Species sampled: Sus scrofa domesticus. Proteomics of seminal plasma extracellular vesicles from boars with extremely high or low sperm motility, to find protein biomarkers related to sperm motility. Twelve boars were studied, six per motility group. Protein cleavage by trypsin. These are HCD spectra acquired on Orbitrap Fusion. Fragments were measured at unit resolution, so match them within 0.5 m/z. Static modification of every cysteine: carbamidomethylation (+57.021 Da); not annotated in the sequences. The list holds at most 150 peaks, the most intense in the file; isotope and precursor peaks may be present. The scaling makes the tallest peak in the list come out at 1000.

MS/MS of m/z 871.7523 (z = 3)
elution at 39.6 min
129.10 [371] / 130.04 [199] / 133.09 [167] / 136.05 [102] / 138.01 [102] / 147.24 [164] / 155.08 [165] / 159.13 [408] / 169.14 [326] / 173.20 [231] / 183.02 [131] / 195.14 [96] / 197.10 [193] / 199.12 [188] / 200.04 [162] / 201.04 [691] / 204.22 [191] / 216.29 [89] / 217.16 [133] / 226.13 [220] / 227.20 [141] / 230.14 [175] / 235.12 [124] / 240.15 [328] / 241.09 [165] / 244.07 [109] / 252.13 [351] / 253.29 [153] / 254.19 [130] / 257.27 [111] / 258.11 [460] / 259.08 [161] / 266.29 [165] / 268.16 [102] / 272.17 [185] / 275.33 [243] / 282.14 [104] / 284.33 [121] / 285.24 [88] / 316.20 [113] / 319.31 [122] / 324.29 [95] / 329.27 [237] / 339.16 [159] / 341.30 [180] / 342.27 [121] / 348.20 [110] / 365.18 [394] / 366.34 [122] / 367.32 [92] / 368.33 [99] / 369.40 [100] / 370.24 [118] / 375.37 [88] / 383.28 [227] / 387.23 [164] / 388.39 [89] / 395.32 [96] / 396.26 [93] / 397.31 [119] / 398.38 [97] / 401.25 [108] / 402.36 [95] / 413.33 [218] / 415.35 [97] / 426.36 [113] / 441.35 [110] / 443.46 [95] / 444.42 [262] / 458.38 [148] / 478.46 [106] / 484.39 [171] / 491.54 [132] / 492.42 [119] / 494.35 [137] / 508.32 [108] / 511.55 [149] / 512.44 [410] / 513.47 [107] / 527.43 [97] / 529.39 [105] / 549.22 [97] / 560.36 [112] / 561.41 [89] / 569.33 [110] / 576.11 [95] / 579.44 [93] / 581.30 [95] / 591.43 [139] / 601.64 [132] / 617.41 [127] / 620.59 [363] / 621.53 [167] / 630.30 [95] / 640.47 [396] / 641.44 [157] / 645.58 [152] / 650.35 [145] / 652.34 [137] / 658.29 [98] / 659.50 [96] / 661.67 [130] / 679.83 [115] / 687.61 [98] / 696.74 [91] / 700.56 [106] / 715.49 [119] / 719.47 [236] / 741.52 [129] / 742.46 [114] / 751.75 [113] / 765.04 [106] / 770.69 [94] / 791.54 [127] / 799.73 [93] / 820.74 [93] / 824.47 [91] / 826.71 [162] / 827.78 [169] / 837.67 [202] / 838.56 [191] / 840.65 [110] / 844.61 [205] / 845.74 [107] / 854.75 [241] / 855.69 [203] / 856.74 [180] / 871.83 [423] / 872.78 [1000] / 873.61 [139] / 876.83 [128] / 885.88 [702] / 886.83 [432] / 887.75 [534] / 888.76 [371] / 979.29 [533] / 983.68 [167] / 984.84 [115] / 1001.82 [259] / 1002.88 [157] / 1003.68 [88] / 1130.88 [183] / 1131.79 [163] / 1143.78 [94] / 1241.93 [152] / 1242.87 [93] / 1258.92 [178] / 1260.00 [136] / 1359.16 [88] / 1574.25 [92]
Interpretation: EAAEQEWPVSEVQENPAVESEKK
Chance of being right: 99%
Error: +4.2 ppm; Bonds covered: 15 of 22; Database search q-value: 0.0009; From protein: Uncharacterized protein (A0A8D1H4Y1); Position in protein: 56-78; Protein's organism: Sus scrofa; Measured neutral mass: 2612.235 Da; Residues whose order the peaks leave open: E1-A3, P8-E11, P16-A17, S20-E21
Matched peaks: 147.24 is y1; 159.13 is imm W; 173.20 is a2; 272.17 is b3; 275.33 is y2; 383.28 is b4-18; 401.25 is b4; 444.42 is y8^2; 491.54 is y4; 529.39 is b5; 620.59 is y5; 621.53 is y5 M+1; 640.47 is b6-18; 641.44 is b6-18 M+1; 658.29 is b6; 679.83 is y12^2; 719.47 is y6; 844.61 is b7; 845.74 is b7 M+1; 885.88 is y16^2; 887.75 is y8; 888.76 is y8 M+1; 983.68 is y9-18; 984.84 is y9-18 M+1; 1001.82 is y9; 1002.88 is y9 M+1; 1130.88 is y10; 1131.79 is y10 M+1; 1258.92 is y11; 1260.00 is y11 M+1